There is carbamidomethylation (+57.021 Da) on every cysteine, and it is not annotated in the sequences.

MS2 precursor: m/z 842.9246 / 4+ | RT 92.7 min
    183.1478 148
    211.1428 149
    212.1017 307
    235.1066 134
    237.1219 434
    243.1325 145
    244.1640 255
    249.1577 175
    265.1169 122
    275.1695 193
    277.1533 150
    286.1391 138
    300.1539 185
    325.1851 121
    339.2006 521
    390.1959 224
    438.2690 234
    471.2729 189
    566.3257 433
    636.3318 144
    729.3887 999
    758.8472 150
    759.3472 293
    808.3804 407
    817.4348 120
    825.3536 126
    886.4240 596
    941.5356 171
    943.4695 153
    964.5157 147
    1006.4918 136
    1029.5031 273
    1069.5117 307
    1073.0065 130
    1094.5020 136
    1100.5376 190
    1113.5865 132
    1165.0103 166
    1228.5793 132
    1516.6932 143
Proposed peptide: [+26.0157]-IAQVQYLVDGLEEIGVVCQQAGGHAAFVDAGK (0.40); something unlisted (0.60)
Assignments: 183.15 [a2]; 211.14 [b2]; 243.13 [LE internal]; 249.16 [YL-CO internal]; 275.17 [y3]; 277.15 [YL internal]; 286.14 [DGL internal]; 300.15 [GLE internal]; 339.20 [b3]; 390.20 [y4]; 438.27 [b4]; 566.33 [b5]; 636.33 [y6]; 729.39 [b6]; 758.85 [y15(2+)]; 808.38 [y16(2+)]; 886.42 [y18(2+)]; 941.54 [b8]; 1029.50 [y11]; 1100.54 [y12]; 1113.59 [b10]; 1516.69 [y15]

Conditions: enzyme=trypsin. Precursors were fragmented using HCD; instrument: Orbitrap Fusion Lumos.